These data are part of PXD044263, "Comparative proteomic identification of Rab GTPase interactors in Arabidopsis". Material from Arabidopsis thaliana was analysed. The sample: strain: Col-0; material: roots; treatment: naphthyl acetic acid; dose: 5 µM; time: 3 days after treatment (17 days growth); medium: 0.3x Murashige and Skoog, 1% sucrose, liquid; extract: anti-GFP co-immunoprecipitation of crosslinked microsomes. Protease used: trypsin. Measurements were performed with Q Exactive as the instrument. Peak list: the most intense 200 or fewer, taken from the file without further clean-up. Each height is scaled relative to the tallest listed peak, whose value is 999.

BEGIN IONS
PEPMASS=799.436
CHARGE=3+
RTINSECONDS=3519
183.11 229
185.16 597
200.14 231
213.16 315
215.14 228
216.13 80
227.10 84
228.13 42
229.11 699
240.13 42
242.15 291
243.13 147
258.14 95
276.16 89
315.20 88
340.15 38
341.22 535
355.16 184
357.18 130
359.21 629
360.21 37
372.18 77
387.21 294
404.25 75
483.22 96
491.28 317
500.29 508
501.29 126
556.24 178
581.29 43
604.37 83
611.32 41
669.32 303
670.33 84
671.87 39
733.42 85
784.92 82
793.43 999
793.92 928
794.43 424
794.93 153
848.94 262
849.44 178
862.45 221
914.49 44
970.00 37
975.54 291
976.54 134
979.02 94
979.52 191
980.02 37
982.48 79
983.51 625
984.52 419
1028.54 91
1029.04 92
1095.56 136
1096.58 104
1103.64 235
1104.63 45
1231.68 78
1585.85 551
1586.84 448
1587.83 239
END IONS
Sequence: VLQVEIEPEQQKLEEISKEK
How sure: 99%
Not ruled out: none
Mods: none; Intensity explained: 63%; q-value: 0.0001; Precursor neutral mass: 2395.286 Da; Residues the ladder does not order: V1-L2, I6-E7, P8-Q10, E19-K20
Peak identities:
276.16 y2
404.25 y3
491.28 y4
604.37 y5
733.42 y6
862.45 y7
975.54 y8
1103.64 y9
1231.68 y10
1585.85 y13
793.43 y13^2+
914.49 y15^2+
979.02 y16^2+
1028.54 y17^2+
213.16 b2
341.22 b3
258.14 y2-18
671.87 y11-17^2+
784.92 y13-17^2+
848.94 y14-18^2+
970.00 y16-18^2+
185.16 a2
200.14 int(QV-28)
216.13 int(SK)
227.10 int(EP)
228.13 int(QV)
242.15 int(LQ)
355.16 int(PEQ)
357.18 int(QVE)
372.18 int(EIE)
483.22 int(PEQQ)
611.32 int(PEQQK)
793.92 y13^2+ isotope
794.43 y13^2+ 2nd isotope
794.93 y13^2+ 3rd isotope
849.44 y14-18^2+ isotope
976.54 y8 isotope
979.52 y16^2+ isotope
980.02 y16^2+ 2nd isotope
1029.04 y17^2+ isotope
1104.63 y9 isotope
1586.84 y13 isotope